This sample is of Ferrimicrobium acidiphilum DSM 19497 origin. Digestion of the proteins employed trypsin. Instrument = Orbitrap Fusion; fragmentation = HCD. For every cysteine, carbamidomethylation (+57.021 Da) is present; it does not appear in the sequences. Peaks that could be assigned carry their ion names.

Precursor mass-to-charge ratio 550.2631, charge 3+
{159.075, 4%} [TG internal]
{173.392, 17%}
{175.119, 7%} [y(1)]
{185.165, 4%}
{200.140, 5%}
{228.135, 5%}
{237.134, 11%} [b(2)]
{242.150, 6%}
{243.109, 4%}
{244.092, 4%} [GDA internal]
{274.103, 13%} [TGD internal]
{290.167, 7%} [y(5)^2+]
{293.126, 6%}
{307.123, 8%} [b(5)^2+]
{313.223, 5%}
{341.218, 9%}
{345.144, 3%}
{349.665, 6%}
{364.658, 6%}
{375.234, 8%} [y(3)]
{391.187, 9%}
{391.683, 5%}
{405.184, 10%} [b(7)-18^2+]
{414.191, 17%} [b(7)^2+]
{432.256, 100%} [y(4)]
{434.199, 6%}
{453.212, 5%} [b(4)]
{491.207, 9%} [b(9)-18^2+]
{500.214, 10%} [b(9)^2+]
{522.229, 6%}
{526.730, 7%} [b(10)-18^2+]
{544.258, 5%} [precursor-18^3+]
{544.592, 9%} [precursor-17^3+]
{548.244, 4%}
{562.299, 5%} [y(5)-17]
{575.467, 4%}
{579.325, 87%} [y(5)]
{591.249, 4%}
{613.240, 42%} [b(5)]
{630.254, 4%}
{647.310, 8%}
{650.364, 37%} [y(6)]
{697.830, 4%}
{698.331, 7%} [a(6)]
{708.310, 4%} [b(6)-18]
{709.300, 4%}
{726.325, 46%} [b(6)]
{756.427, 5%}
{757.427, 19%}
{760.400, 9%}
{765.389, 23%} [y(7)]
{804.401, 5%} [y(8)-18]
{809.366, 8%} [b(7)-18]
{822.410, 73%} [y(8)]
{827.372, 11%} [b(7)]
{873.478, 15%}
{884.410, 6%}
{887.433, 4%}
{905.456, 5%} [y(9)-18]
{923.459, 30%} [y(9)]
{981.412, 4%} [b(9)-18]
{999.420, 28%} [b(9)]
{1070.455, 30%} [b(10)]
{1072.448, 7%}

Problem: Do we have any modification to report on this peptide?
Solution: Nope.

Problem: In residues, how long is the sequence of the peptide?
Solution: The peptide is 15 residues long.

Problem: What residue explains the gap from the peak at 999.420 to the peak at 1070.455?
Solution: The match is alanine (A): gap 71.035, residue mass 71.037.

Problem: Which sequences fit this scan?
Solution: VHSECLTGDAFGSLR (confident)

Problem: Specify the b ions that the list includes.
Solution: b2, b4, b5, b6, b7, b9 and b10.

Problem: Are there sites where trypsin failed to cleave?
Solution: None.

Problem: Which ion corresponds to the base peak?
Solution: The ion observed at m/z 432.256 is y(4). It represents the last 4 residues (GSLR), charge 1+.

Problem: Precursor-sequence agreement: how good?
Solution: Calculated m/z: 550.2631; error: 0.0 ppm.